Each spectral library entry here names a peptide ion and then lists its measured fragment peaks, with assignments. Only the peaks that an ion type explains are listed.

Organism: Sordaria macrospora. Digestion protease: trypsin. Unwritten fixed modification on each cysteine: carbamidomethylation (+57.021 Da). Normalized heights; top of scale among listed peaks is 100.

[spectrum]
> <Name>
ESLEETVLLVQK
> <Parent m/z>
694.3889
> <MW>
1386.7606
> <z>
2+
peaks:
102.056 <27%> <a1>
129.102 <16%> <y1-H2O>
147.113 <20%> <y1>
173.130 <20%> <SL-CO internal>
189.087 <17%> <a2>
199.071 <54%> <b2-H2O>
201.124 <14%> <SL internal>
215.139 <17%> <LE-CO internal>
217.082 <25%> <b2>
228.134 <15%> <VQ internal>
241.084 <9%> <EE-H2O internal>
243.134 <53%> <LE internal>
257.162 <24%> <y2-H2O>
258.145 <45%> <y2-NH3>
259.093 <21%> <EE internal>
275.171 <51%> <y2>
312.155 <70%> <b3-H2O>
330.166 <19%> <b3>
372.177 <13%> <LEE internal>
374.240 <71%> <y3>
427.290 <10%> <TVLL internal>
441.198 <32%> <b4-H2O>
459.209 <16%> <b4>
487.324 <59%> <y4>
600.409 <88%> <y5>
671.285 <11%> <b6-H2O>
699.476 <47%> <y6>
800.528 <89%> <y7>
929.563 <100%> <y8>
1040.594 <17%> <y9-H2O>
1058.607 <61%> <y9>
1171.684 <16%> <y10>
Estimated confidence: secure